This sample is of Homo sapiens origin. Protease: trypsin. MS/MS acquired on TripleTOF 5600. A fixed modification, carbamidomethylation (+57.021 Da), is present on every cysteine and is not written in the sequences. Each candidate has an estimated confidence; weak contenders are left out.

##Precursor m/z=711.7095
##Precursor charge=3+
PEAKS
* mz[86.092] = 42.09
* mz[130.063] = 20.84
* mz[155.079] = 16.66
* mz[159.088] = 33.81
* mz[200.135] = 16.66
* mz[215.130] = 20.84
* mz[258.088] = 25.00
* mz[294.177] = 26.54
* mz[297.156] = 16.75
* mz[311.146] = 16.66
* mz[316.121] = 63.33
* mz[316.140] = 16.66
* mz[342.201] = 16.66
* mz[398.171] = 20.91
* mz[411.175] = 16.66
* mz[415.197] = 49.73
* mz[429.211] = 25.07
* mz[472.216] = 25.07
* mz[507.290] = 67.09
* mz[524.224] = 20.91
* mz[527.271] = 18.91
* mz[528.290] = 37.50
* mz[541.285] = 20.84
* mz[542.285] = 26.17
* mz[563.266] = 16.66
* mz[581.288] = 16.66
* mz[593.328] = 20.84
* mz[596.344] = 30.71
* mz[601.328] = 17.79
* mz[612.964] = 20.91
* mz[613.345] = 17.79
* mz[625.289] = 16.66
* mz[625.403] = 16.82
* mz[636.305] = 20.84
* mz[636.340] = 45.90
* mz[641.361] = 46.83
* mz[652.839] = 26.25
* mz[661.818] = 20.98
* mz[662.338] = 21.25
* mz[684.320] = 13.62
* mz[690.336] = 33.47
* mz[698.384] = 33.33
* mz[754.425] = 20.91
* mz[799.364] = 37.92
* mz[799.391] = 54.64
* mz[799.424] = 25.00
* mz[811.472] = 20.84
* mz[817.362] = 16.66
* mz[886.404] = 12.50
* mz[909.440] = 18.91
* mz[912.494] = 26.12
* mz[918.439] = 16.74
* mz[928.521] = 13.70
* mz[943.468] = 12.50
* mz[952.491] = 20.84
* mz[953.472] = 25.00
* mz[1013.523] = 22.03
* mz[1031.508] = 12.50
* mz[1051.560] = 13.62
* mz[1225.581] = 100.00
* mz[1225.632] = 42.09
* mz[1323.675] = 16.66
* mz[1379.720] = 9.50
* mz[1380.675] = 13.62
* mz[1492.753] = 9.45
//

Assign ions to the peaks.
507.290,y5
799.391,y7
415.197,b3
641.361,b5
636.340,y6
1225.632,y11
528.290,b4
159.088,imm(W)
690.336,y13^2
294.177,y2
652.839,y12-H2O^2
912.494,y8
1013.523,y9
811.472,b7
342.201,internal EVL
1492.753,y14

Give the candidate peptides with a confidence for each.
WEVLIIGPPDTLYEGGVFK
Posterior probability: 0.99
Next best: none in contention